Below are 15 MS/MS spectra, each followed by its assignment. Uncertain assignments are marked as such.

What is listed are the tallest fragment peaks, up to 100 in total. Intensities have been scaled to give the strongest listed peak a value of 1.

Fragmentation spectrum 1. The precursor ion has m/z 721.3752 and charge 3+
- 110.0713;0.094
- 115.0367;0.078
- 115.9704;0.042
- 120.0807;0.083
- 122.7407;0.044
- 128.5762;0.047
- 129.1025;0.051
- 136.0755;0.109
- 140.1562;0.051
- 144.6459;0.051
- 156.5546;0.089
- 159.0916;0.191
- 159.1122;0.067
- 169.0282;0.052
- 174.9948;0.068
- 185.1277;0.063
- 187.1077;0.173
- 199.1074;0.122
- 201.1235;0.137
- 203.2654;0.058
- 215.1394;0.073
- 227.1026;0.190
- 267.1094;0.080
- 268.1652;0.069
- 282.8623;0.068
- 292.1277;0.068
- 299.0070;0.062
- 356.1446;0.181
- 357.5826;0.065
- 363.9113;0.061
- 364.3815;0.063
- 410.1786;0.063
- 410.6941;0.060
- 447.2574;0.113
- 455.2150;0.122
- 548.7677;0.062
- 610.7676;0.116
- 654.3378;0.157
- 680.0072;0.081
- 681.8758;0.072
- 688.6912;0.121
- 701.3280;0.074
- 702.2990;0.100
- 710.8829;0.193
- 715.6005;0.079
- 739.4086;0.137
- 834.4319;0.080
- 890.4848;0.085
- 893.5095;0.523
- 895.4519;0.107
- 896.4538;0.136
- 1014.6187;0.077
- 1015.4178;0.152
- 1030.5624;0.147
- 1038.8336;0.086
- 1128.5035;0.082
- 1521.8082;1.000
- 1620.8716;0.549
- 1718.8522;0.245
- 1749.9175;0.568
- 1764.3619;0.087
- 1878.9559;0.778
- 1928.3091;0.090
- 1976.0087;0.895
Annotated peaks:
  110.0713 imm(H)
  136.0755 imm(Y)
  159.1122 a2
  185.1277 y1
  187.1077 b2
  199.1074 internal-PE-CO
  201.1235 internal-VT
  215.1394 internal-TI
  227.1026 internal-PE
  268.1652 internal-PGI
  356.1446 internal-PEE
  447.2574 y8^2+
  455.2150 internal-PEEV
  654.3378 y11^2+
  710.8829 y12^2+
  893.5095 y8
  1030.5624 y9
  1521.8082 y13
  1620.8716 y14
  1718.8522 b16-NH3
  1749.9175 y15
  1878.9559 y16
  1976.0087 y17
Top hit: VSPEEVTIYNHPGIQAELR[Label:13C(6)15N(4)]
Match probability: 0.99
Lower-ranked matches: none in contention
Formula: C89[13C]6H150N22[15N]4O31 | Monoisotopic mass: 2161.1043 Da | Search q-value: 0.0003 | Residues whose order the peaks leave open: V1-S2, Y9-N10, P12-L18

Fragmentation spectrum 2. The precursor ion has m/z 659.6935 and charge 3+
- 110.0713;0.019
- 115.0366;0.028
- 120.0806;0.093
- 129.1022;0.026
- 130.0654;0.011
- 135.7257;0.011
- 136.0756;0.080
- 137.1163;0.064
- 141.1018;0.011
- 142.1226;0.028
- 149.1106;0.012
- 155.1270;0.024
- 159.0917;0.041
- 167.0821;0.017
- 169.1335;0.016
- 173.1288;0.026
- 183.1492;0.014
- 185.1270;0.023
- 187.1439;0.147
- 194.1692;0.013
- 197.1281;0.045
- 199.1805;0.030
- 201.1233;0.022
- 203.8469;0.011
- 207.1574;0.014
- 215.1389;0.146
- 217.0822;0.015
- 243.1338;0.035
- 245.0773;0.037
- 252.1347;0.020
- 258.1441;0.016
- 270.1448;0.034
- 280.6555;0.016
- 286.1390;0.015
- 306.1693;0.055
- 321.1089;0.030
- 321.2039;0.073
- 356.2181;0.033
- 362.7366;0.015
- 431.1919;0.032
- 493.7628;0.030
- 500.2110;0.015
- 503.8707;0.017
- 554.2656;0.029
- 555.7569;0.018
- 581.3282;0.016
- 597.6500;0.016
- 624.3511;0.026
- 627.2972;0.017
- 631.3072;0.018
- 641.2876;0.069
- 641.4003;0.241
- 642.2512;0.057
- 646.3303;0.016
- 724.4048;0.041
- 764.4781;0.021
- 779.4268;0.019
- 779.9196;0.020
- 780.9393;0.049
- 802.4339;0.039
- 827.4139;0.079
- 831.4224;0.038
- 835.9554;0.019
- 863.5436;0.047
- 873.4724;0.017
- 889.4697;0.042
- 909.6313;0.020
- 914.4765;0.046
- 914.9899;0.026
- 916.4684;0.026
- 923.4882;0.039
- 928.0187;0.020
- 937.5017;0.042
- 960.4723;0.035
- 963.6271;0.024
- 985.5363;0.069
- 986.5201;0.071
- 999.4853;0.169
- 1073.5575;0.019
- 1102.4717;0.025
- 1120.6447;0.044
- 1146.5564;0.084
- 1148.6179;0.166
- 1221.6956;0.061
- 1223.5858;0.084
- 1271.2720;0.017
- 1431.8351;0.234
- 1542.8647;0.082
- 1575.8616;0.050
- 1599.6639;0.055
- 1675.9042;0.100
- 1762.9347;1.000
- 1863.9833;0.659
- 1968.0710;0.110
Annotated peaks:
  120.0806 imm(F)
  185.1270 y1
  187.1439 a2
  197.1281 b2-H2O
  215.1389 b2
  217.0822 internal-DE-CO
  245.0773 internal-DE
  321.2039 y5^2+
  641.4003 y5
  780.9393 y13^2+
  831.4224 b15-H2O^2+
  923.4882 y16-H2O^2+
  1120.6447 y9
  1221.6956 y10
  1223.5858 b11
  1431.8351 y12
  1542.8647 y13-H2O
  1675.9042 y14
  1762.9347 y15
  1863.9833 y16
Top hit: ITSDEPLTK[Label:13C(6)15N(2)]DDIPVFLR[Label:13C(6)15N(4)]
Match probability: 0.99
Lower-ranked matches: none in contention
Formula: C76[13C]12H143N15[15N]6O29 | Monoisotopic mass: 1976.0585 Da | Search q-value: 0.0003 | Residues whose order the peaks leave open: P6-L7, K9-D11, P13-L16

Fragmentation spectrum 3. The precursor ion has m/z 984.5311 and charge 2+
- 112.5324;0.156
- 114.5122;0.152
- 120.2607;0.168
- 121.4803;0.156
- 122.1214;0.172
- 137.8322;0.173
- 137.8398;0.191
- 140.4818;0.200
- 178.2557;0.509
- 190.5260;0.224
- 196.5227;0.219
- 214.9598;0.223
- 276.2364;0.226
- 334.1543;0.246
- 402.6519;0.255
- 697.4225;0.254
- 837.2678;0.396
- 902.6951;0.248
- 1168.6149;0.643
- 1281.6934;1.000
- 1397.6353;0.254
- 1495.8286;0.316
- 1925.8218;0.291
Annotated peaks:
  697.4225 y6
  1168.6149 y10
  1281.6934 y11
  1495.8286 y13
Top hit: SLSNATIINEEVLNAMLK[Label:13C(6)15N(2)]
Match probability: 0.60
Lower-ranked matches: other - 0.40

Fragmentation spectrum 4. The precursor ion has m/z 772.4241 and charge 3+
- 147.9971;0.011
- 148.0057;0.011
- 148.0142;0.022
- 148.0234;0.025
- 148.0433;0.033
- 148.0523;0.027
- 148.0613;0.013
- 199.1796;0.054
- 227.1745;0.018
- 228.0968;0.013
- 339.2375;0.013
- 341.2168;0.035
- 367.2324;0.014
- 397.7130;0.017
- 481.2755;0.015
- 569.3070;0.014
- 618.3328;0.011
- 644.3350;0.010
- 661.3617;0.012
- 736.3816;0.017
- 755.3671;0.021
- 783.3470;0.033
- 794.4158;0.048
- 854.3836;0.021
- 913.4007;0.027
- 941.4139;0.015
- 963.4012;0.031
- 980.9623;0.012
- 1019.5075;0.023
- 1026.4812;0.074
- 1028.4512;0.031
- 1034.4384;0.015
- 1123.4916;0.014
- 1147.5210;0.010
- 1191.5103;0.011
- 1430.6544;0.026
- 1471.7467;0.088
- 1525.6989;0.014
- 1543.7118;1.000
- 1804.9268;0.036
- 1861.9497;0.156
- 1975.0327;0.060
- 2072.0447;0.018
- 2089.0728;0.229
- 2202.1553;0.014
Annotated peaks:
  199.1796 a2
  227.1745 b2
  341.2168 b3
  367.2324 internal-LGPV
  397.7130 y7^2+
  569.3070 y5
  736.3816 y14^2+
  794.4158 y7
  1471.7467 y14
  1804.9268 y17
  1861.9497 y18
  1975.0327 b19
  2072.0447 y20-NH3
  2089.0728 y20
  2202.1553 y21
Top hit: IINLGPVHPGPLSPEPQPMGVR[Label:13C(6)15N(4)]
Match probability: 0.90
Lower-ranked matches: none in contention
Formula: C98[13C]6H169N25[15N]4O28S | Monoisotopic mass: 2314.2495 Da | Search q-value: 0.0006 | Residues whose order the peaks leave open: P6-H8, P9-E15, P16-Q17, P18-M19, G20-R22

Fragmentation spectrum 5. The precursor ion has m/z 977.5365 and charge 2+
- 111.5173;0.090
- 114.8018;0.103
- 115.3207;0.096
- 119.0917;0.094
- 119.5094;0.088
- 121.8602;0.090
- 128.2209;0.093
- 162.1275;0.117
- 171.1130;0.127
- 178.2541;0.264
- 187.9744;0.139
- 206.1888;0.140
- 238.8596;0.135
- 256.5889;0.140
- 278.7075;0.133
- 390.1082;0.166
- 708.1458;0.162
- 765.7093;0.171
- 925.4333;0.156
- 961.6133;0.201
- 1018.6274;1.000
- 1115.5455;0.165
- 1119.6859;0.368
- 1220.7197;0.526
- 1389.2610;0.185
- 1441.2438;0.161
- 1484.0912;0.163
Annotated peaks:
  961.6133 y9
  1018.6274 y10
  1119.6859 y11
  1220.7197 y12
Top hit: ALGGASGGYTTGPGPLVSLLR[Label:13C(6)15N(4)]
Match probability: 0.60
Lower-ranked matches: other - 0.40

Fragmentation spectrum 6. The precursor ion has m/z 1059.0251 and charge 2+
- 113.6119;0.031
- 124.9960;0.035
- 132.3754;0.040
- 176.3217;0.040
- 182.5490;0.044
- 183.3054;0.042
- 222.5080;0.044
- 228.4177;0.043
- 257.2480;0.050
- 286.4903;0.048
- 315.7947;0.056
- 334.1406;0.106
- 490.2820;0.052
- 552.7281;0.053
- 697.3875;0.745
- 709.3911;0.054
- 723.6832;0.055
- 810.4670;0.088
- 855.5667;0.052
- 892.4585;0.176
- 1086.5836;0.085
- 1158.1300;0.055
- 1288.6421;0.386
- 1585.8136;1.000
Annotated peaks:
  334.1406 b3
  697.3875 y6
  810.4670 y7
  892.4585 y16^2+
  1086.5836 y9
  1288.6421 y11
  1585.8136 y14
Top hit: ADFPTPSISDFEIPTSNIR[Label:13C(6)15N(4)]
Match probability: 0.90
Lower-ranked matches: none in contention
Formula: C88[13C]6H143N19[15N]4O32 | Monoisotopic mass: 2116.0352 Da | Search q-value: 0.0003 | Residues whose order the peaks leave open: A1-F3, P4-T5, P6-I8, S9-D10, F11-E12, P14-R19

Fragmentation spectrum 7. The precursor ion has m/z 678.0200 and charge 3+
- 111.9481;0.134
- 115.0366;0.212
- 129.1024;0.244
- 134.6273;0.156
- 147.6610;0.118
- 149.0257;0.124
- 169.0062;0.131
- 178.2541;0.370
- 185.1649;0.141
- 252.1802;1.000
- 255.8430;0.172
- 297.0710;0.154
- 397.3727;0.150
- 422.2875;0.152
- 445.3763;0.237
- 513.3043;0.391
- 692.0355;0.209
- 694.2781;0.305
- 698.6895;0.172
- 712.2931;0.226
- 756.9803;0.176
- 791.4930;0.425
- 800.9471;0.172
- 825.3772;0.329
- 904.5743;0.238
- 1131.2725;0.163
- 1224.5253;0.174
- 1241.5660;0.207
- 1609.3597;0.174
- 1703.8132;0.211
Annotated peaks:
  252.1802 y2
  422.2875 y4
  694.2781 b7-H2O
  712.2931 b7
  791.4930 y7
  825.3772 b8
  904.5743 y8
  1241.5660 b12
Top hit: HSVDGESLSSELQQLGLPK[Label:13C(6)15N(2)]
Match probability: 0.90
Lower-ranked matches: none in contention
Formula: C80[13C]6H142N22[15N]2O32 | Monoisotopic mass: 2031.0364 Da | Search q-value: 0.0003 | Residues whose order the peaks leave open: H1-S7, S9-E11, Q13-L15, G16-L17, P18-K19

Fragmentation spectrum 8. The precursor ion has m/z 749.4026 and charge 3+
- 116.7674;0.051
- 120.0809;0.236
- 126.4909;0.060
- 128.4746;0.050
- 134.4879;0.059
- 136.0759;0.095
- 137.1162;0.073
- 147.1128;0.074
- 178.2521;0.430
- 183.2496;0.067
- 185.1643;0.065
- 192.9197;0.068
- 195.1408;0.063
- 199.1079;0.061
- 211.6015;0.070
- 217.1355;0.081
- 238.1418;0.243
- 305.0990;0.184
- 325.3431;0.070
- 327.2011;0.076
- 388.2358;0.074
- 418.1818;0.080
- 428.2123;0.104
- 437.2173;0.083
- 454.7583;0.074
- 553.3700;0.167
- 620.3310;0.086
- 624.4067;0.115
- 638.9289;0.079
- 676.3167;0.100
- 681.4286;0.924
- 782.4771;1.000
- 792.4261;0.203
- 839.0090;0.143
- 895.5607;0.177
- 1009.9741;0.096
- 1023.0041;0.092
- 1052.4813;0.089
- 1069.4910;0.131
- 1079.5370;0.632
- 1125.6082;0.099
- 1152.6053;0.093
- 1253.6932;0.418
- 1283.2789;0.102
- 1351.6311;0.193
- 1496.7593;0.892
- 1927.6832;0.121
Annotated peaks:
  327.2011 y3
  553.3700 y5
  624.4067 y6
  676.3167 b13^2+
  681.4286 y7
  782.4771 y8
  895.5607 y9
  1351.6311 b13
Top hit: GK[Label:13C(6)15N(2)]EDPWNSITSGALTGAILAAR[Label:13C(6)15N(4)]
Match probability: 0.90
Lower-ranked matches: none in contention
Formula: C85[13C]12H158N22[15N]6O32 | Monoisotopic mass: 2245.1822 Da | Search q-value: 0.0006 | Residues whose order the peaks leave open: G1-A13, A20-R22

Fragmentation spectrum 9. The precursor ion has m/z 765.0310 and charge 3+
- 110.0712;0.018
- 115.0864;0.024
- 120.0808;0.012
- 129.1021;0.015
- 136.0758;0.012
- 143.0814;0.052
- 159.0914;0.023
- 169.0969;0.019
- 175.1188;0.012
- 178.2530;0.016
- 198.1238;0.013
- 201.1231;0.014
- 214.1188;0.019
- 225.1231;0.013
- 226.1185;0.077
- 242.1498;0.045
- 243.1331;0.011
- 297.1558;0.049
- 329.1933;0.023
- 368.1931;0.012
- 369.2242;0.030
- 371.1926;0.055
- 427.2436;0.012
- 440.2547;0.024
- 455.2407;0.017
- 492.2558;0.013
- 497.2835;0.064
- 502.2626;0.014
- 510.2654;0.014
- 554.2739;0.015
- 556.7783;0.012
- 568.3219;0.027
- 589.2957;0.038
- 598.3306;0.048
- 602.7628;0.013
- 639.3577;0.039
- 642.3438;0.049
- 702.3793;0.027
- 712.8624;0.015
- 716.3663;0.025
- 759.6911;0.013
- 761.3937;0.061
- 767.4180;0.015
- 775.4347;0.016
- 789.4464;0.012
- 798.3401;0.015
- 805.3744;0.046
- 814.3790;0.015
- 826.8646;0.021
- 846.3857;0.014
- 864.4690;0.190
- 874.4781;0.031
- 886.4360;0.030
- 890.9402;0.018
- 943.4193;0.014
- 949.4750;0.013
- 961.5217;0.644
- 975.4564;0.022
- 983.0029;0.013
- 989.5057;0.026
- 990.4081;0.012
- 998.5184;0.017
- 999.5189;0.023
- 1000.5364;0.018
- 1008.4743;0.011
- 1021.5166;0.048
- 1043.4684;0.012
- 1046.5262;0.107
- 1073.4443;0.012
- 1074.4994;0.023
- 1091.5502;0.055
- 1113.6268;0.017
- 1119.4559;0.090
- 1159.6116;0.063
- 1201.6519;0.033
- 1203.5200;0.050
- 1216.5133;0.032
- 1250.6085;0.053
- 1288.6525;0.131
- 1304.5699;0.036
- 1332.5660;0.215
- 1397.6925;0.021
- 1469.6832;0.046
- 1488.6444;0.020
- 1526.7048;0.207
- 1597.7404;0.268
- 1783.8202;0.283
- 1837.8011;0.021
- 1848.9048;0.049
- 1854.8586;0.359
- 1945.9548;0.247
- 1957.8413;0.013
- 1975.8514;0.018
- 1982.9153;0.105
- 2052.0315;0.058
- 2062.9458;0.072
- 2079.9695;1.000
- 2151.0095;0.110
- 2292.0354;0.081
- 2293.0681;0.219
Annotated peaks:
  115.0864 a2
  143.0814 b2
  159.0914 imm(W)
  169.0969 internal-AP
  175.1188 y1
  198.1238 internal-PQ-CO
  214.1188 b3
  226.1185 internal-PQ
  297.1558 internal-APQ
  368.1931 internal-AAPQ
  369.2242 y3
  492.2558 b6-H2O
  510.2654 b6
  554.2739 internal-PQAWA
  556.7783 y10^2+
  568.3219 y5
  639.3577 y6
  767.4180 y7
  864.4690 y8
  961.5217 y9
  1304.5699 a13
  1332.5660 b13
  1469.6832 y13
  1526.7048 y14
  1597.7404 y15
  1783.8202 y16
  1854.8586 y17
  1982.9153 y18
  2062.9458 y19-NH3
  2079.9695 y19
  2151.0095 y20
  2293.0681 prec
Top hit: AAAPQAWAGPMEEPPQAQAPPR + a sodium ion in place of a proton (+21.982 Da) (site open)
Match probability: 0.90
Lower-ranked matches: none in contention

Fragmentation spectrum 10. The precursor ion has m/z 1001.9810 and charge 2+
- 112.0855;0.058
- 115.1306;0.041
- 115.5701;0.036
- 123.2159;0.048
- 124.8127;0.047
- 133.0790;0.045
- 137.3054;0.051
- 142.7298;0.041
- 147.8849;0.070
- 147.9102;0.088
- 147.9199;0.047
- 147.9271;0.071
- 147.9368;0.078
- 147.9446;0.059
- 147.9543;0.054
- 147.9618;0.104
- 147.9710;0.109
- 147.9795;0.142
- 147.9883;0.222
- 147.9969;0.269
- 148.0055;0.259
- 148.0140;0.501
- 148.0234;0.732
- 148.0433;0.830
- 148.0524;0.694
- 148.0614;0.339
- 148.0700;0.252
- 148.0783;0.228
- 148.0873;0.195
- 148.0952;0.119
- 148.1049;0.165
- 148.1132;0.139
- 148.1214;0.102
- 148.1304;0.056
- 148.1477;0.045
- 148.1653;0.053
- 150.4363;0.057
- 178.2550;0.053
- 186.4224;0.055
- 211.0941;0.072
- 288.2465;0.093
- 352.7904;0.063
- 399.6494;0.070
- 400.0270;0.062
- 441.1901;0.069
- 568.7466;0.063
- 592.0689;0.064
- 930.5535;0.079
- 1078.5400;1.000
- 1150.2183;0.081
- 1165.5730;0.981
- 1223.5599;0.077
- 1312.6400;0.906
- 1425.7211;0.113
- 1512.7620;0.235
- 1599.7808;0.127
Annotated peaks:
  1078.5400 y10
  1165.5730 y11
  1312.6400 y12
  1425.7211 y13
  1512.7620 y14
  1599.7808 y15
Top hit: SASSASSLFSPSSTLFSSSR[Label:13C(6)15N(4)]
Match probability: 0.90
Lower-ranked matches: none in contention
Formula: C78[13C]6H133N19[15N]4O33 | Monoisotopic mass: 2001.9519 Da | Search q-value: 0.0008 | Residues whose order the peaks leave open: S1-A5, P11-R20

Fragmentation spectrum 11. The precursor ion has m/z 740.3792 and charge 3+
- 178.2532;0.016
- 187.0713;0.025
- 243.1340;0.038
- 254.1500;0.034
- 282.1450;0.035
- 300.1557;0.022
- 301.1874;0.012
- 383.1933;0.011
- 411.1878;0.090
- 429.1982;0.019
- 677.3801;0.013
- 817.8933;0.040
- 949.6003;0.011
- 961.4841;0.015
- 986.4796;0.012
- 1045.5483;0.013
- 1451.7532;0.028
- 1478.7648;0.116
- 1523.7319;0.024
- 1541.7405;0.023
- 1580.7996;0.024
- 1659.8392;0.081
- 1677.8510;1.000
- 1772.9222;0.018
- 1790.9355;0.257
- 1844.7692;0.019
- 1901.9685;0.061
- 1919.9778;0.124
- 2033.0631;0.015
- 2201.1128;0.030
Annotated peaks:
  187.0713 internal-GQ[Deamidated]
  243.1340 internal-EL
  282.1450 b3-H2O
  300.1557 b3
  411.1878 b4-H2O
  429.1982 b4
  1659.8392 y14-H2O
  1677.8510 y14
  1772.9222 y15-H2O
  1790.9355 y15
  1901.9685 y16-H2O
  1919.9778 y16
Top hit: LGQ[Deamidated]ELC[Carbamidomethyl]GMLHRPRHATVSR
Match probability: 0.55
Lower-ranked matches: other - 0.45

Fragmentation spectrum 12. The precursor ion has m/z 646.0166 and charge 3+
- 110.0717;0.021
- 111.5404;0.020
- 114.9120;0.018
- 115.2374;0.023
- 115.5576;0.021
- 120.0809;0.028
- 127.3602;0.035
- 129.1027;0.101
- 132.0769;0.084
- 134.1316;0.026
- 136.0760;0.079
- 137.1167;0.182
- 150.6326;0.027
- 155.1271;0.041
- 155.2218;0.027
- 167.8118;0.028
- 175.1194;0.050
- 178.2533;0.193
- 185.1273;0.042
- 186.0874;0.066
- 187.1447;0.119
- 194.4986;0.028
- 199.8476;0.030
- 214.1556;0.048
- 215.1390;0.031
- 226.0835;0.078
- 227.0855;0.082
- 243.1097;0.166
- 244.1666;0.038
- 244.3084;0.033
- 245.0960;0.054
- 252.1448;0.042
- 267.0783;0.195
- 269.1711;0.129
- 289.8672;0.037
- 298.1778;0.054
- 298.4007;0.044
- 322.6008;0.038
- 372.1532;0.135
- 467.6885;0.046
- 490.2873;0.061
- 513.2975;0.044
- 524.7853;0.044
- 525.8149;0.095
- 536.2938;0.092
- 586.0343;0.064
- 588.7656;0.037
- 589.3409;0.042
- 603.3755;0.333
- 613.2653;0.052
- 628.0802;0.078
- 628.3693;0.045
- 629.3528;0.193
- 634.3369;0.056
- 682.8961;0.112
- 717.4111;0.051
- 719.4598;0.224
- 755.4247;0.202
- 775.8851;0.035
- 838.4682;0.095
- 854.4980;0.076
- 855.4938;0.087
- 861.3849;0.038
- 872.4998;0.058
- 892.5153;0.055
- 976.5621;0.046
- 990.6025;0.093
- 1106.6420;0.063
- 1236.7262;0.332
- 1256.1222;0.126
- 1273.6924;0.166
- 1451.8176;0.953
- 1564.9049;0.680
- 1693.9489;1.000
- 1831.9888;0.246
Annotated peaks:
  185.1273 y1
  226.0835 b2-NH3
  243.1097 b2
  372.1532 b3
  525.8149 y9^2+
  682.8961 y12^2+
  717.4111 y13-H2O^2+
  838.4682 y15-H2O^2+
  1236.7262 y11
  1451.8176 y13
  1564.9049 y14
  1693.9489 y15
Top hit: NQELSQSVSSTTR[Label:13C(6)15N(4)]PLLR[Label:13C(6)15N(4)]
Match probability: 0.85
Lower-ranked matches: other - 0.15
Formula: C67[13C]12H138N18[15N]8O29 | Monoisotopic mass: 1935.0288 Da | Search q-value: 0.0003 | Residues whose order the peaks leave open: N1-Q2, S7-V8, S9-L16

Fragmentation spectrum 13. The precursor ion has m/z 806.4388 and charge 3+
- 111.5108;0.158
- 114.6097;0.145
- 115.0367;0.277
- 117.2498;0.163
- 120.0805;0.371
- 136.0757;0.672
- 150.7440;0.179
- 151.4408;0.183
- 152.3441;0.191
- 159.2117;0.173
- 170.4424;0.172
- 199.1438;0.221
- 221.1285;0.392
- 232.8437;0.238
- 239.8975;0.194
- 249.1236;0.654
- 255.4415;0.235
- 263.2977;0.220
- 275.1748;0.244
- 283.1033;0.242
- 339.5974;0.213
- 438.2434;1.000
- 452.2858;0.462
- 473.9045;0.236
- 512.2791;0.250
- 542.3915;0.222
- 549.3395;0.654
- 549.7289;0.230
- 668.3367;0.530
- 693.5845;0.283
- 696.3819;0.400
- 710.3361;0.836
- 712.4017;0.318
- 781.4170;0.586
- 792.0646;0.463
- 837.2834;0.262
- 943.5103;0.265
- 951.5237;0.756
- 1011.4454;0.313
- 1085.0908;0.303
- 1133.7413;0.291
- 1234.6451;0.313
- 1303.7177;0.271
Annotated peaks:
  120.0805 imm(F)
  136.0757 imm(Y)
  221.1285 a2
  249.1236 b2
  438.2434 y4
  668.3367 y6
  781.4170 y7
  951.5237 y9
  1085.0908 y19^2+
  1303.7177 b11
Top hit: TFIFSEK[Label:13C(6)15N(2)]PVFVYGLLTEPGEK[Label:13C(6)15N(2)]
Match probability: 0.90
Lower-ranked matches: none in contention
Formula: C104[13C]12H173N19[15N]4O32 | Monoisotopic mass: 2416.2901 Da | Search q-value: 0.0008 | Residues whose order the peaks leave open: T1-F2, I3-V11, G13-L14, T16-E17, P18-K21

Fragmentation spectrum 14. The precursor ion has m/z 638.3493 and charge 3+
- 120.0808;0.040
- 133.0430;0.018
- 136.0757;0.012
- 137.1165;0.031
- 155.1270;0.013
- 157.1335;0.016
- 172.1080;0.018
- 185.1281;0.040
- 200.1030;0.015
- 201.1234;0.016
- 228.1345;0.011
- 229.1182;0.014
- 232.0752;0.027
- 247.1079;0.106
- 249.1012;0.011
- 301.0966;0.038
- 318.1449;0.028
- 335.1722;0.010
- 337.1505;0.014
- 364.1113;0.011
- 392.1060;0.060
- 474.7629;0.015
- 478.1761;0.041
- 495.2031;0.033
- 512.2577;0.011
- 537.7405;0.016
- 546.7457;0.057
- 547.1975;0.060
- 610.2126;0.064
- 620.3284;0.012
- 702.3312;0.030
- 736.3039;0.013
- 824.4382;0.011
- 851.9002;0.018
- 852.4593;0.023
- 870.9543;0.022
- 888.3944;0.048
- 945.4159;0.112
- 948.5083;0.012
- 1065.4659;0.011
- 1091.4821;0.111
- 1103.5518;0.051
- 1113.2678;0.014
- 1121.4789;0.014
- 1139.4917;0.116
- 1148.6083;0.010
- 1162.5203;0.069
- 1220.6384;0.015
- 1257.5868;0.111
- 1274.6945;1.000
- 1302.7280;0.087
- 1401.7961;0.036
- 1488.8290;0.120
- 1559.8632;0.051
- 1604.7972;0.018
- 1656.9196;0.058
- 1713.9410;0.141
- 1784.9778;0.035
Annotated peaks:
  120.0808 imm(F)
  137.1165 y1-H2O
  155.1270 y1
  172.1080 a2
  200.1030 b2
  337.1505 b4-NH3
  870.9543 b16-H2O^2+
  1302.7280 y10
  1401.7961 y11
  1488.8290 y12
  1559.8632 y13
  1604.7972 b15-H2O
  1656.9196 y14
  1713.9410 y15
  1784.9778 y16
Top hit: QAGPASVPLR[Label:13C(6)15N(4)]TEEEFK[Label:13C(6)15N(2)]K[Label:13C(6)15N(2)]
Match probability: 0.99
Lower-ranked matches: none in contention
Formula: C65[13C]18H135N15[15N]8O27 | Monoisotopic mass: 1912.0264 Da | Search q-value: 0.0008 | Residues whose order the peaks leave open: P8-K16

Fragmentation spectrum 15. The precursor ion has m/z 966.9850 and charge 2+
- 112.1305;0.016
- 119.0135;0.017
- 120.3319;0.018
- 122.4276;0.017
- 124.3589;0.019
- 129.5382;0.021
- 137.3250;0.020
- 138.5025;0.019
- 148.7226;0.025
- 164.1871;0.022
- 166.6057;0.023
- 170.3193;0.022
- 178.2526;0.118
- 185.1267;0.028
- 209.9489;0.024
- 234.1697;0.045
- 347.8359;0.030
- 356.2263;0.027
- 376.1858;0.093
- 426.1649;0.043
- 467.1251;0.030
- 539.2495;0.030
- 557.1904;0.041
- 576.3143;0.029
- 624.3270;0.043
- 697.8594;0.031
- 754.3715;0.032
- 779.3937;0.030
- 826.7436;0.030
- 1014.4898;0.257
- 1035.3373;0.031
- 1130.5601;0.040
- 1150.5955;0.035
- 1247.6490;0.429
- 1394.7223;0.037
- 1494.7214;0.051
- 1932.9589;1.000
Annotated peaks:
  185.1267 y1
  376.1858 b3
  426.1649 internal-FDY
  539.2495 b4
  624.3270 y11^2+
  697.8594 y12^2+
  754.3715 y7
  779.3937 y13^2+
  1014.4898 y9
  1150.5955 y10
  1247.6490 y11
  1394.7223 y12
  1932.9589 prec
Top hit: LFDYFPK[Label:13C(6)15N(2)]PYPNSEAAR[Label:13C(6)15N(4)]
Match probability: 0.90
Lower-ranked matches: none in contention
Formula: C79[13C]12H127N15[15N]6O25 | Monoisotopic mass: 1931.9537 Da | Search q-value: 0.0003 | Residues whose order the peaks leave open: L1-D3, P8-Y9, P10-A15

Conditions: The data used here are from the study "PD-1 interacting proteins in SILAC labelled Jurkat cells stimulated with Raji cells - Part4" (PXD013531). Species sampled: Homo sapiens. The study identifies proteins that interact with PD-1 in Jurkat T cells expressing Twin-Strep-tagged PD-1 after contact with SILAC heavy-labelled Raji B cells, expressing or lacking PD-L1, that present the superantigen SEE. Cells were analysed before stimulation and after 2 min of stimulation, in three independent replicates. The sample was digested using trypsin. The data come from Orbitrap Fusion Lumos. Note that fragments of known charge are reported as if singly charged.